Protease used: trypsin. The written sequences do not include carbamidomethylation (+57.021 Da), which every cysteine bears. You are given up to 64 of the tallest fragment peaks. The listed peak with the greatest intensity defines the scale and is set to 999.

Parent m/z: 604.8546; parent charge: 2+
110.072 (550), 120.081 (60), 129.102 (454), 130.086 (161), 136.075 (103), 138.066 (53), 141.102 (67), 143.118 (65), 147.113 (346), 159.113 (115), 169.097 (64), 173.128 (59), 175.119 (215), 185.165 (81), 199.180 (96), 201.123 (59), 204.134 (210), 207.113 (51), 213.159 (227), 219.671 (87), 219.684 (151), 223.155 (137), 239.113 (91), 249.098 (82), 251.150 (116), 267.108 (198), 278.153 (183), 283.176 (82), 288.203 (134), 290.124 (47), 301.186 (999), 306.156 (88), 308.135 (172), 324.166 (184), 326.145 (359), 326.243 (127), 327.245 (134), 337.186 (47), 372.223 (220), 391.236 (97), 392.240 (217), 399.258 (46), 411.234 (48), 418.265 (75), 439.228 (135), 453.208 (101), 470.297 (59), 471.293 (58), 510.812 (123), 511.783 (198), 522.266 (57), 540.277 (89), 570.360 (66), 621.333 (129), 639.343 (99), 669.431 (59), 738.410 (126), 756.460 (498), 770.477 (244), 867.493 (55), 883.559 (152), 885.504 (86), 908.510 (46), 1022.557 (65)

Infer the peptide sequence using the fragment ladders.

The 2+ precursor ion, m/z 604.8546, has neutral mass 1207.695 Da.

y series read C-terminus first; origin at water plus a proton (19.018):
y1 147.113: +128.095 = K
y2 204.134: +57.021 = G
y3 301.186: +97.052 = P
y4 372.223: +71.037 = A
y5 471.293: +99.070 = V
y6 570.360: +99.067 = V
y7 669.431: +99.071 = V
y8 770.477: +101.046 = T
y9 883.559: +113.082 = L/I
Spacing between the final y ion and MH+: 325.14 = a gap, left open

b series, read from the N-terminus, starting from a proton (1.007):
b? 326.145: +325.138 = a gap, left open
b? 439.228: +113.083 = L/I
b? 540.277: +101.049 = T
b? 639.343: +99.066 = V
b? 738.410: +99.067 = V
b? 908.510: +170.100 = possibly A + V, or G + L/I (order not shown)
Difference between MH+ less water and the last b ion: 282.18 = a gap, left open

Putting the steps together: <gap 325.138>LTVVVAPGK. This is not a full sequence. L stands for leucine or isoleucine, which have the same mass.

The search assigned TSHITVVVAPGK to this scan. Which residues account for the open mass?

TSH accounts for the 325.138 gap (calc. 325.139).
Its calculated mass is 1207.692 Da, and the precursor gives 1207.695.

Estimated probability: 99%
Labelled peaks: y(3) (301.186) | immonium H (110.072) | y(1)-H2O (129.102) | b(3) (326.145) | y(1) (147.113) | y(8) (770.477) | y(4) (372.223) | y(2) (204.134) | b(3)-H2O (308.135) | y(1)-NH3 (130.086) | y(9) (883.559) | int. HI-CO (223.155) | b(4) (439.228) | b(6)-H2O (621.333) | b(7) (738.410) | y(10) 2+ (510.812) | int. HI (251.150) | b(6) (639.343) | b(5) (540.277) | y(3)-H2O (283.176) | int. AP-CO (141.102) | y(6) (570.360) | int. AP (169.097) | int. TV (201.123) | y(7) (669.431) | int. TV-CO (173.128) | y(5) (471.293) | b(5)-H2O (522.266) | a(4) (411.234) | int. TVVV (399.258) | b(9) (908.510)